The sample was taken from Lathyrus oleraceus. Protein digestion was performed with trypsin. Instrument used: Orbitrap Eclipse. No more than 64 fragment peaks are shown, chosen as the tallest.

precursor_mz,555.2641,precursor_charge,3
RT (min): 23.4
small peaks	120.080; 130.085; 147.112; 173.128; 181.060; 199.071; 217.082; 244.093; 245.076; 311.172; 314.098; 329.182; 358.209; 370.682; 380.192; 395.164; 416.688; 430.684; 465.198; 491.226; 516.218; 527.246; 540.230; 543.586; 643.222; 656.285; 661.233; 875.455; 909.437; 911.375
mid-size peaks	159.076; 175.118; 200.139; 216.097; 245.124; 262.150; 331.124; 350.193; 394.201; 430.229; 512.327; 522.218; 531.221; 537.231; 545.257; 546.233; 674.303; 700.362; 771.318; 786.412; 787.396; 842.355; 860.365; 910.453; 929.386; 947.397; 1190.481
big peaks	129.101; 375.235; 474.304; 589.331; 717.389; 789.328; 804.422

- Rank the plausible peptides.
  AKETDEN(+0.98)ASQDVLSR
Confidence: 95%

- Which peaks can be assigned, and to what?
  y5 = 589.33 | y3 = 375.24 | y4 = 474.30 | y7 = 804.42 | y6 = 717.39 | b7 = 789.33 | y6-NH3 = 700.36 | y2 = 262.15 | b8 = 860.37 | y1 = 175.12 | b5 = 545.26 | b11 = 1190.48 | b2 = 200.14 | b6 = 674.30 | y6-H2O(2+) = 350.19 | b7-H2O = 771.32 | SQ internal = 216.10 | b9-H2O = 929.39 | y7-NH3 = 787.40 | b8-H2O = 842.36 | b9 = 947.40 | SQD internal = 331.12 | y7-NH3(2+) = 394.20 | AS internal = 159.08 | y7-H2O = 786.41 | y2-NH3 = 245.12 | b4 = 430.23 | b5-H2O = 527.25 | DE internal = 245.08 | TD internal = 217.08 | b3 = 329.18 | QD internal = 244.09 | y8 = 875.46 | b6-H2O = 656.29 | b7(2+) = 395.16 | b8(2+) = 430.68 | b9-H2O(2+) = 465.20 | b3-H2O = 311.17 | y3-NH3 = 358.21 | TD-H2O internal = 199.07

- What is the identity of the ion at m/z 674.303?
  m/z 674.303 = b6; the first 6 residues (AKETDE), charge 1+.

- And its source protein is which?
  Ubiquitin-like protease family profile domain-containing protein (KIW84_061068, A0A9D4W1D4, Pisum sativum), residues 72 to 86 (shared; other genes: 3).